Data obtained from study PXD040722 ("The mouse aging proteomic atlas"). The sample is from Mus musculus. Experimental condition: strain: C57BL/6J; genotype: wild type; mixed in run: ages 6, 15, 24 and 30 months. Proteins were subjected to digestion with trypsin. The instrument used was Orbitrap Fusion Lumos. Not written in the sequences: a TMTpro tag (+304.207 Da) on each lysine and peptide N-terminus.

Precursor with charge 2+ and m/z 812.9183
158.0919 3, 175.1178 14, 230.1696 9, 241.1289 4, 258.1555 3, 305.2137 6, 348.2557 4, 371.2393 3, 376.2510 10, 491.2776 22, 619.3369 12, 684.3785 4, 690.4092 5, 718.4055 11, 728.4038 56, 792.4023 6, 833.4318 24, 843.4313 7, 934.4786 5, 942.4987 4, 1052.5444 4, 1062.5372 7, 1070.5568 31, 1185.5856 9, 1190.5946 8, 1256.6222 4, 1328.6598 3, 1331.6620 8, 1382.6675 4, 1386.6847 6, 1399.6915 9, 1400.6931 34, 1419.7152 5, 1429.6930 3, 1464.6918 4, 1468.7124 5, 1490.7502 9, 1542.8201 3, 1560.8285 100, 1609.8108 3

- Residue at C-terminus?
  Arginine, written R.

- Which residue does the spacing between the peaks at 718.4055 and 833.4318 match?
  The gap comes to 115.0263. The residue that fits is aspartate (D), residue mass 115.0269.

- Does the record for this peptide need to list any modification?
  Yes. To report: oxidation on M10.

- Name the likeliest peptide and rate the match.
  ADQVDTQQLM[Oxidation]R
Confidence in the match: very strong, 99%

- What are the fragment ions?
  175.1178: y1; 792.4023: y6; 376.2510: b1; 491.2776: b2; 619.3369: b3; 718.4055: b4; 833.4318: b5; 934.4786: b6; 1062.5372: b7; 1190.5946: b8; 158.0919: y1-NH3; 258.1555: y2-CH4SO; 371.2393: y3-CH4SO; 728.4038: y6-CH4SO; 843.4313: y7-CH4SO; 942.4987: y8-CH4SO; 1070.5568: y9-CH4SO; 1185.5856: y10-CH4SO; 348.2557: a1; 690.4092: a4; 305.2137: cleaved tag

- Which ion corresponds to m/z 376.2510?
  The peak at m/z 376.2510 is assigned to b1, which represents the first residue (A), charge 1+.